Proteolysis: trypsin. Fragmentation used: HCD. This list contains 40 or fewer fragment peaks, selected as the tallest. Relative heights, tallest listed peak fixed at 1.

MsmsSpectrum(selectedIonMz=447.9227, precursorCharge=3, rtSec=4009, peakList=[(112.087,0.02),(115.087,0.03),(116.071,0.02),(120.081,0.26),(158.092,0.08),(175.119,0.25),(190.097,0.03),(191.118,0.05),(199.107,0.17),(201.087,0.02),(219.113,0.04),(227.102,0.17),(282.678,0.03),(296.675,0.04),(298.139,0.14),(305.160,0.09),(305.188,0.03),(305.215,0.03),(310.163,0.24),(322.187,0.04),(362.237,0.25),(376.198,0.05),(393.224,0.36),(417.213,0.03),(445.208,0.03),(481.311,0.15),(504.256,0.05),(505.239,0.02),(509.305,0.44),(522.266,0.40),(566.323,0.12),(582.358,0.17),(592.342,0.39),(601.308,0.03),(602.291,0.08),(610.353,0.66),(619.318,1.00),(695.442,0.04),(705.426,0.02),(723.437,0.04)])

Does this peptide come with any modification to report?
Yes, it has a TMTpro tag on the N-terminus.

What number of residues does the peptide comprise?
The peptide is 9 residues long.

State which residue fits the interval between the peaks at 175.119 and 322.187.
The match is phenylalanine (F): gap 147.068, residue mass 147.068.

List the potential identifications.
(+304.21)-GFTIPEAFR
Conf.: confident

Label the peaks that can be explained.
m/z 112.09: immonium R-NH3
m/z 120.08: immonium F
m/z 158.09: y1-NH3
m/z 175.12: y1
m/z 191.12: internal AF-CO
m/z 199.11: internal PE-CO
m/z 201.09: internal EA
m/z 219.11: internal AF
m/z 227.10: internal PE
m/z 298.14: internal PEA
m/z 305.16: y2-NH3
m/z 305.22: cleaved tag
m/z 310.16: y5²⁺
m/z 322.19: y2
m/z 362.24: b1
m/z 376.20: y3-NH3
m/z 393.22: y3
m/z 445.21: internal PEAF
m/z 481.31: a2
m/z 504.26: y4-H2O
m/z 505.24: y4-NH3
m/z 509.31: b2
m/z 522.27: y4
m/z 582.36: a3
m/z 592.34: b3-H2O
m/z 601.31: y5-H2O
m/z 602.29: y5-NH3
m/z 610.35: b3
m/z 619.32: y5
m/z 695.44: a4
m/z 705.43: b4-H2O
m/z 723.44: b4

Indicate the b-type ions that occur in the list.
b1, b2, b3 and b4.

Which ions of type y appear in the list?
y1, y2, y3, y4 and y5.

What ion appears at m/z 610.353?
mz=610.353; ion=b3; description=the first 3 residues (GFT), charge 1+